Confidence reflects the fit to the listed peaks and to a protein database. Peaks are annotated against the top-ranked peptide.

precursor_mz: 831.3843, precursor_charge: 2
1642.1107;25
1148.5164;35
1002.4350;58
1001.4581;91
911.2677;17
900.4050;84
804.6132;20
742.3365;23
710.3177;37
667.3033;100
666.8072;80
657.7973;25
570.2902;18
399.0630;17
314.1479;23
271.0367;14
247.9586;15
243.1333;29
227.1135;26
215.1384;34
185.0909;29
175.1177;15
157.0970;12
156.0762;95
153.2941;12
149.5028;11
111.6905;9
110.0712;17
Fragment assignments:
156.0762,y1 +H
227.1135,y2 +A
570.2902,y5 +TEI
742.3365,y7 +GD
900.4050,y9 +GT
1001.4581,y10 +T
1148.5164,y11 +F
666.8072,y13^2 +PS
710.3177,y14^2 +S
243.1333,b2 +LE
667.3033,y6-H2O
657.7973,y13-H2O^2
215.1384,a2
157.0970,SP-CO internal
185.0909,SP internal
110.0712,immonium H
Assignment: LESPSFTGTGDTEIAH
Probability correct: 99%
Also possible: -
Mods: none
Error: -2.4 ppm
Matched intensity: 76%
Protein's organism: Homo sapiens
Measured neutral mass: 1660.754 Da

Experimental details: The sample comes from Homo sapiens. Frag. method: HCD.